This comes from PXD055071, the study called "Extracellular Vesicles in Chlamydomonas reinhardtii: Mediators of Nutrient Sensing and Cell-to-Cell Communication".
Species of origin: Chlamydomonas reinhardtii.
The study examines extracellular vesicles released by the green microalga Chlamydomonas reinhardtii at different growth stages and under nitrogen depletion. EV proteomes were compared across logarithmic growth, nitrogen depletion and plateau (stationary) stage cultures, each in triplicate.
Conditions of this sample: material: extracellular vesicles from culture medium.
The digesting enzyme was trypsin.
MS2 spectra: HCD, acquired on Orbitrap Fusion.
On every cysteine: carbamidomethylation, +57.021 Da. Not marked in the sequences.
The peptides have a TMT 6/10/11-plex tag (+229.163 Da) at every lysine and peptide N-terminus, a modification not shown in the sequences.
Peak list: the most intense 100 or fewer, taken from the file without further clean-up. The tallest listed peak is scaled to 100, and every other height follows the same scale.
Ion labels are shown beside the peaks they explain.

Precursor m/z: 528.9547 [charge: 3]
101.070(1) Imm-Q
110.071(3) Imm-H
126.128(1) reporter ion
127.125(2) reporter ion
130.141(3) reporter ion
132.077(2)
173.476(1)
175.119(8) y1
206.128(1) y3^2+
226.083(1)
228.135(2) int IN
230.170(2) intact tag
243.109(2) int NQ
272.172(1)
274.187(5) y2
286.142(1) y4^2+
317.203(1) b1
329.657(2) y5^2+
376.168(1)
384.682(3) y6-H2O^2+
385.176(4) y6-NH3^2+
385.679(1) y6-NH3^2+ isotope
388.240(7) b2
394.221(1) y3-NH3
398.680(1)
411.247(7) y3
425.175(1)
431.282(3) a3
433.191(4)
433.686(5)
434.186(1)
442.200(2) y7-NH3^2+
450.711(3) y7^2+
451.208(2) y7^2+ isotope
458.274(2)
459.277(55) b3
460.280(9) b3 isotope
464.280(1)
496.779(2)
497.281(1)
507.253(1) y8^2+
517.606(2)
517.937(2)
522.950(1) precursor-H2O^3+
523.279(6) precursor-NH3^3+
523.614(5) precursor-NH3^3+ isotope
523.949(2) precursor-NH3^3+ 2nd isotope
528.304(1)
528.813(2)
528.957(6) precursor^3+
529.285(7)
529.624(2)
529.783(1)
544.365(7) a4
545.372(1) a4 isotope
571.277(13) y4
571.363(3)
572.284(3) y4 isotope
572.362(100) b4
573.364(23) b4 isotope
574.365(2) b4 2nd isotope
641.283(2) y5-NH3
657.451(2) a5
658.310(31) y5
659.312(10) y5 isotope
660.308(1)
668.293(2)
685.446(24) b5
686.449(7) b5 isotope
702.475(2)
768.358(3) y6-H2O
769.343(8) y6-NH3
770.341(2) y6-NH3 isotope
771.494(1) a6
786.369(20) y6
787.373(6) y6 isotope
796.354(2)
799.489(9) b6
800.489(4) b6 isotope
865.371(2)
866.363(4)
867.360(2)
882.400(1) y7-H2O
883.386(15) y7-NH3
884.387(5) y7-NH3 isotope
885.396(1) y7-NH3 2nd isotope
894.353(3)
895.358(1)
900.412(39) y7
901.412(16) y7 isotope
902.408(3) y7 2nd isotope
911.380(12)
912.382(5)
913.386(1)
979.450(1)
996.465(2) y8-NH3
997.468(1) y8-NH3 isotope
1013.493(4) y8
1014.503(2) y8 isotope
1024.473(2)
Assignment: SAALINQSCHVR, probability 99%
PTMs: only the fixed ones | Cleavages seen: 11 of 11